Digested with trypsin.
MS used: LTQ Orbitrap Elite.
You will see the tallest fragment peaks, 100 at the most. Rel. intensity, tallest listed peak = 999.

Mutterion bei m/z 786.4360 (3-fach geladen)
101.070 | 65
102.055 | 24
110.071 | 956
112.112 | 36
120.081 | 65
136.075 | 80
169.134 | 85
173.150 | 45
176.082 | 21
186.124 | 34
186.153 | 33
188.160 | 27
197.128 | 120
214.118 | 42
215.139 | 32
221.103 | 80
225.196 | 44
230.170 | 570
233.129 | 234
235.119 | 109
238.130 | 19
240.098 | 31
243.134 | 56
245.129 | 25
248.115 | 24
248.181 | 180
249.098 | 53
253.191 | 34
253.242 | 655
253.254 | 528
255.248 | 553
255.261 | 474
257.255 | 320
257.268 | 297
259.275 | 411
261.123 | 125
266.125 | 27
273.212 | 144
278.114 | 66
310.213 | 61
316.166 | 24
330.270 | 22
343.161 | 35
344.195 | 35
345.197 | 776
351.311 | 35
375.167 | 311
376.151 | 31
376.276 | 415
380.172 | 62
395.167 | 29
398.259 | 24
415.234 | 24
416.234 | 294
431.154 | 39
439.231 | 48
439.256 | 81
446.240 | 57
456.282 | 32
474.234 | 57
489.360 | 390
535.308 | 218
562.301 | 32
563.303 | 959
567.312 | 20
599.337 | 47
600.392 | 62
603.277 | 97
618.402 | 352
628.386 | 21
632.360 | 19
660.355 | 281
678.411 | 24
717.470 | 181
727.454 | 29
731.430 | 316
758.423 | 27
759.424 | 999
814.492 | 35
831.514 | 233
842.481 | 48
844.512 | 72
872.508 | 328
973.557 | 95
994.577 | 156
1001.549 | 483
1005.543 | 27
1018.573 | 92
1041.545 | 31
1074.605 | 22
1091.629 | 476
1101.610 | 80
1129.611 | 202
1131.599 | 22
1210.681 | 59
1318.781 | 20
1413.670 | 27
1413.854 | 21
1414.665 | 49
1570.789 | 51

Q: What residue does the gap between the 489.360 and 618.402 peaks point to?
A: The distance between the peaks is 129.042, which fits the residue mass of glutamate (E), 129.043.

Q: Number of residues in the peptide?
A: 16 residues in total.

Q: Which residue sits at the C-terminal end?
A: K, that is, lysine.

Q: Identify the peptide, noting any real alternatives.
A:
1. (+229.16)-N(+0.98)AFPVIEQHPYNVEIK(+229.16), probability 99%

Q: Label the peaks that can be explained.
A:
immonium Q: 101.070
immonium E: 102.055
immonium H: 110.071
immonium F: 120.081
immonium Y: 136.075
PV-CO internal: 169.134
NV-CO internal: 186.124
PV internal: 197.128
NV internal: 214.118
IE-CO internal: 215.139
tag ion: 230.170
PY-CO internal: 233.129
HP internal: 235.119
QH-CO internal: 238.130
IE internal: 243.134
FP internal: 245.129
PY internal: 261.123
QH internal: 266.125
YN internal: 278.114
PVI internal: 310.213
AFP internal: 316.166
NVE internal: 343.161
FPV internal: 344.195
b1: 345.197
PYN internal: 375.167
y1: 376.276
EQH internal: 395.167
AFPV internal: 415.234
b2: 416.234
PVIE internal: 439.256
PYNV internal: 474.234
y2: 489.360
a3: 535.308
b3: 563.303
PVIEQ internal: 567.312
y3-H2O: 600.392
PYNVE internal: 603.277
y3: 618.402
a4: 632.360
b4: 660.355
y4: 717.470
a5: 731.430
b5: 759.424
y5-NH3: 814.492
y5: 831.514
a6: 844.512
b6: 872.508
a7: 973.557
y6: 994.577
b7: 1001.549
y7-NH3: 1074.605
y7: 1091.629
a8: 1101.610
b8: 1129.611
y8-H2O: 1210.681